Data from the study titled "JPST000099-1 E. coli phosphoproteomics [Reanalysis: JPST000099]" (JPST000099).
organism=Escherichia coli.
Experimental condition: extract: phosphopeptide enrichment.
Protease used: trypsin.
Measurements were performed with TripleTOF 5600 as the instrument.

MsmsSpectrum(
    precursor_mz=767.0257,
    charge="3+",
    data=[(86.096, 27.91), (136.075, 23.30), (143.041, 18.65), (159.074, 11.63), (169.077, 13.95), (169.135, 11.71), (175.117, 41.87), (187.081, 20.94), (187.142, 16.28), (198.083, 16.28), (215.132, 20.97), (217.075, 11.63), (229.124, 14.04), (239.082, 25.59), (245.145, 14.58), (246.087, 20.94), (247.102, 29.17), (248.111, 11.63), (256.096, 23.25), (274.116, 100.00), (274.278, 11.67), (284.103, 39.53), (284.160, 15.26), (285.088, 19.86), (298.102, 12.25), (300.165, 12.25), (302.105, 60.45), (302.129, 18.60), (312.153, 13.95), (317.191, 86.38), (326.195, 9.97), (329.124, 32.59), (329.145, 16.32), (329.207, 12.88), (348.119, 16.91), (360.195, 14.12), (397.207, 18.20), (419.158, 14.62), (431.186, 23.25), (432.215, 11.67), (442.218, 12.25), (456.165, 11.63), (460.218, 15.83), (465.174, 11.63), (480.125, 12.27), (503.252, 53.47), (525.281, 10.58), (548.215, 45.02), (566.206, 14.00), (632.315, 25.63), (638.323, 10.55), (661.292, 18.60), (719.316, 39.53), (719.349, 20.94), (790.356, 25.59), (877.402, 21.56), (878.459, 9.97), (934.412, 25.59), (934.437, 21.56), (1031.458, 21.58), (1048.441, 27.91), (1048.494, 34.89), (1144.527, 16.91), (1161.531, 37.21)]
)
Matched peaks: 86.10 is immonium L/I; 136.08 is immonium Y; 159.07 is SA internal; 175.12 is y1; 229.12 is y2-NH3; 246.09 is MN internal; 274.12 is a2; 284.10 is b2-H2O; 300.17 is y3-NH3; 302.11 is b2; 317.19 is y3; 432.22 is y4; 460.22 is TLMN internal; 465.17 is b3; 503.25 is y5; 548.22 is b4-H2O; 661.29 is b5-H2O; 719.32 is y7; 790.36 is y8; 877.40 is y9; 934.41 is y10; 1048.44 is y11; 1144.53 is y12-NH3; 1161.53 is y12
Assignment: DWYTLMNTIINGSASEADAAR (prob. 0.90)
Error: -1.5 ppm; Bond coverage: 12 of 20; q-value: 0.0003; Precursor neutral mass: 2298.055 Da